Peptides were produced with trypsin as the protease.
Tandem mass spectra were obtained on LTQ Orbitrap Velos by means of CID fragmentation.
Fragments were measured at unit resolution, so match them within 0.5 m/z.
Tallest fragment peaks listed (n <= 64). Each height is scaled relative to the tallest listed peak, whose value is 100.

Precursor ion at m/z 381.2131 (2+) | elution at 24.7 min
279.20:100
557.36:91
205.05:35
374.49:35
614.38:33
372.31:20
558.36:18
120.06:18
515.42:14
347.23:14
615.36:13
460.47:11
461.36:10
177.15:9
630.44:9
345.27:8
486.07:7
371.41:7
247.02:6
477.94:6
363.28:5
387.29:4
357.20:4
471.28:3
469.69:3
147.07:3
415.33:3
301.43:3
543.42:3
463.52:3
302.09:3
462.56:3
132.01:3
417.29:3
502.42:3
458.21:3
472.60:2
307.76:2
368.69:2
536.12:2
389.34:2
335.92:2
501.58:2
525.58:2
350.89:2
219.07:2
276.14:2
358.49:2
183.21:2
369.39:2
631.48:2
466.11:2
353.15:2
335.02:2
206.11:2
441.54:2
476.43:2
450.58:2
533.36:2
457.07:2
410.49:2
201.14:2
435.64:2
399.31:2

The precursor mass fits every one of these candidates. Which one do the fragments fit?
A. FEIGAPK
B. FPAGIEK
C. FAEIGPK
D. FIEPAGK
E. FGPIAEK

Final answer: E, FGPIAEK.

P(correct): 99%
Fragment ions: 147.07 -> y1, 177.15 -> a2, 205.05 -> b2, 276.14 -> y2, 279.20 -> y5++, 302.09 -> b3, 347.23 -> y3, 372.31 -> precursor-H2O++, 387.29 -> a4, 415.33 -> b4, 460.47 -> y4, 557.36 -> y5, 558.36 -> y5 13C, 614.38 -> y6, 615.36 -> b6